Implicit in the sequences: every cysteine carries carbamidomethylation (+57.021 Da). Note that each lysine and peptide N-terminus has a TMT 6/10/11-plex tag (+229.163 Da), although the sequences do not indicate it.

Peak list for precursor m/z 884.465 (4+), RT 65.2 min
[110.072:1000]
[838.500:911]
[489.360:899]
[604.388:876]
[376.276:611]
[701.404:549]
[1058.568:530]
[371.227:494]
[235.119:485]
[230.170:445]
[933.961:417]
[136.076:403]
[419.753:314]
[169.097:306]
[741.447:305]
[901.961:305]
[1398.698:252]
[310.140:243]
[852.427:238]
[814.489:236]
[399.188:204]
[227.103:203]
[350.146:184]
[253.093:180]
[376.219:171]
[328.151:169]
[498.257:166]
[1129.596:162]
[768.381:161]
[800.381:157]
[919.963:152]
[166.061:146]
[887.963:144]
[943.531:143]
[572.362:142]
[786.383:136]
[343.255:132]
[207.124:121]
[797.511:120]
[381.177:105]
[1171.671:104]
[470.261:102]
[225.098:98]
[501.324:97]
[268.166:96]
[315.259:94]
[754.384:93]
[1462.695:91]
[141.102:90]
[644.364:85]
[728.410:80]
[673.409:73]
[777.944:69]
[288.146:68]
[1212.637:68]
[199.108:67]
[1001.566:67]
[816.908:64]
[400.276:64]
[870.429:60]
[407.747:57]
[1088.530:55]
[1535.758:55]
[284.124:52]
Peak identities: H immonium (110.07), Y immonium (136.08), internal PA-CO (141.10), internal PA (169.10), internal PE-CO (199.11), internal HP-CO (207.12), internal DH-CO (225.10), internal PE (227.10), intact tag (230.17), internal HP (235.12), internal DH (253.09), internal PAV (268.17), internal PET-H2O (310.14), a1 (315.26), internal PET (328.15), b1 (343.26), internal DHP (350.15), y4++ (371.23), y1 (376.28), internal PETA (399.19), b2 (400.28), y5++ (419.75), y2 (489.36), internal PETAV (498.26), b3 (501.32), b4 (572.36), y3 (604.39), a5 (673.41), b5 (701.40), y4 (741.45), b13++ (800.38), b6 (814.49), y5 (838.50), b16++ (933.96), b7 (943.53), y6 (1001.57), b8 (1058.57), b19-H2O++ (1088.53), b9 (1129.60), y8 (1171.67), b10-CH4SO (1212.64), b12-CH4SO (1398.70), b12 (1462.70), b13-CH4SO (1535.76)
Ranked matches:
#1 LGTAEIEDAM(ox)ADHPAVPETAVIGYPHDIK: confident
Share of listed intensity explained: 84% | Cleavages seen: 19 of 28 | Protein: Acetyl-coenzyme A synthetase 2-like, mitochondrial (Acss1, Q99NB1) | Protein's organism: Mus musculus | Precursor neutral mass: 3533.831 Da | Order not fixed by the main ion series: M10-D12, P14-V16, P17-V21, I22-G23

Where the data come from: The biological source of the sample is Mus musculus. Recorded for this sample: material: skeletal muscle. Protein digestion was performed with trypsin. Which instrument? Q Exactive HF.